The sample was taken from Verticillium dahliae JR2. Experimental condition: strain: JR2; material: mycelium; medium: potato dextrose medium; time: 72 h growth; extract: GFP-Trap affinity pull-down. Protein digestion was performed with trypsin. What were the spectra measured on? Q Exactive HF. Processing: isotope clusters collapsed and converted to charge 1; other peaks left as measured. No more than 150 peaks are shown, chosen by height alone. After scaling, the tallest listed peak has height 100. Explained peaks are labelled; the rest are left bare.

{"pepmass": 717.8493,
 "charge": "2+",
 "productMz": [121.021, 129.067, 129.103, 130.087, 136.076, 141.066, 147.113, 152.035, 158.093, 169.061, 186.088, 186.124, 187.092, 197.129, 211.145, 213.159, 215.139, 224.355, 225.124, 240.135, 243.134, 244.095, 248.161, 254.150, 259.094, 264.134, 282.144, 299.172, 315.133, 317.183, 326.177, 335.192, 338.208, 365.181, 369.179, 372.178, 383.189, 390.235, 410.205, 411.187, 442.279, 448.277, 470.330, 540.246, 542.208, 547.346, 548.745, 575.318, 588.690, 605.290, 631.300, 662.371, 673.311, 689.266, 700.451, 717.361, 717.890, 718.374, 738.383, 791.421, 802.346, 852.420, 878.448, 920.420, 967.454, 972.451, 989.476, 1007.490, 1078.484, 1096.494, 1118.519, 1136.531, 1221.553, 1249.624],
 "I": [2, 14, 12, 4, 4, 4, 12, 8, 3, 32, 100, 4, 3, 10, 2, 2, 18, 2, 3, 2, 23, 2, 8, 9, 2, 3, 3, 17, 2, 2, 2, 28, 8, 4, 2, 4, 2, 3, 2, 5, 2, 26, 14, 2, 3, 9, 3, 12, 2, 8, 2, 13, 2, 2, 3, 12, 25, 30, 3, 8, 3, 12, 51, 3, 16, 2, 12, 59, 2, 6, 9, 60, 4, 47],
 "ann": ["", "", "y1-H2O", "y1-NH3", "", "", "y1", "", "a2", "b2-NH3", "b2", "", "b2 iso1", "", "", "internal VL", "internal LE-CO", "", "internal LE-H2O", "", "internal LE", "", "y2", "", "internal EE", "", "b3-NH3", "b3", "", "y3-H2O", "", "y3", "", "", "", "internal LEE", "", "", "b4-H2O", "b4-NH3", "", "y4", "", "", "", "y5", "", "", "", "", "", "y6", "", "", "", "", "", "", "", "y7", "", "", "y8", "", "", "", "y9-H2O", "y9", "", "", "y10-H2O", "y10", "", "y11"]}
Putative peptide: GQLEESEDVLSTK, probability 0.99
Mods: none
Calculated monoisotopic mass: 1433.6886 Da
Cleavages seen: 11 of 12
Order taken from the database: G1-Q2